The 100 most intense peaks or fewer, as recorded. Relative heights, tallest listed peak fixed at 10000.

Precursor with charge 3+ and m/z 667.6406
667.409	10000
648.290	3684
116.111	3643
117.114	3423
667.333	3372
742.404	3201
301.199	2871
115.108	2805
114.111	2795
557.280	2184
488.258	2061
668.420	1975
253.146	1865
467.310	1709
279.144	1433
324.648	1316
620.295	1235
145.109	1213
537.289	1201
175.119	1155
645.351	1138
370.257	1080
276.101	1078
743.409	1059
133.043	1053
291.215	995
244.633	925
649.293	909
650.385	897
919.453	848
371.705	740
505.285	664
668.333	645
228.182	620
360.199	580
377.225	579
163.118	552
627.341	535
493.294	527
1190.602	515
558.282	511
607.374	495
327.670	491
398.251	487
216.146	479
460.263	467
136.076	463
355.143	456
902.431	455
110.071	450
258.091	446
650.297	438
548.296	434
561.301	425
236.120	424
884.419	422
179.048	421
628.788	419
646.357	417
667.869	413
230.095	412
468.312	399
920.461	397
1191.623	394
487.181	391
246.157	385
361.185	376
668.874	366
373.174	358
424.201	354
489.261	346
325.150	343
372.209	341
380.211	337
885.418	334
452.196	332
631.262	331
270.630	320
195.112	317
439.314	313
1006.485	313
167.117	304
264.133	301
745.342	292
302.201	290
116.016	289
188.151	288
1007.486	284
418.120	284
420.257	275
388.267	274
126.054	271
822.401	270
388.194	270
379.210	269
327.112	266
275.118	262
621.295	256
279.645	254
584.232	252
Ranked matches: {"(itraq4)-TNQC(cam)PPPC(cam)C(cam)PPK(itraq4)PC(cam)": "99%"}
Mods: an iTRAQ 4-plex tag on the N-terminus, carbamidomethylation on C4, carbamidomethylation on C8, carbamidomethylation on C9, an iTRAQ 4-plex tag on K12 and carbamidomethylation on C14
Molecular formula: C77[13C]6H133N23[15N]2O24S4
Explained intensity: 45%
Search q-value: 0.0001
Protein: Sperm mitochondrial-associated cysteine-rich protein (Smcp, P15265)
Position in protein: 7-20
Peptide ends: one end was not made by the enzyme
Order not fixed by the main ion series: P6-C8
Peak assignments:
mz,ion
179.048,y1
276.101,y2
548.296,y3
645.351,y4
742.404,y5
371.705,y5²⁺
902.431,y6
628.788,y9²⁺
246.157,b1
360.199,b2
488.258,b3
648.290,b4
745.342,b5
258.091,y2-H2O
627.341,y4-H2O
631.262,b4-NH3
460.263,a3
620.295,a4
355.143,internal-C(cam)PP
418.120,internal-PC(cam)C(cam)
452.196,internal-C(cam)PPP
467.310,internal-PPK(itraq4)
884.419,internal-PC(cam)C(cam)PPK(itraq4)
133.043,immonium C(cam)
145.109,tag ion
114.111,reporter
115.108,reporter
116.111,reporter
117.114,reporter
372.209,y5²⁺ iso1
468.312,internal-PPK(itraq4) iso1
489.261,b3 iso1
621.295,a4 iso1
646.357,y4 iso1
649.293,b4 iso1
650.297,b4 iso2
743.409,y5 iso1
885.418,internal-PC(cam)C(cam)PPK(itraq4) iso1

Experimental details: The sample under study is from Mus musculus. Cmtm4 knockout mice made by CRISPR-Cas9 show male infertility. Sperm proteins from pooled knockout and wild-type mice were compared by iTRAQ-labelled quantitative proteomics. Experimental condition: material: sperm; itraq mix: Cmtm4 knockout and wild type. Digestion protease: trypsin. Spectrometer: Q Exactive.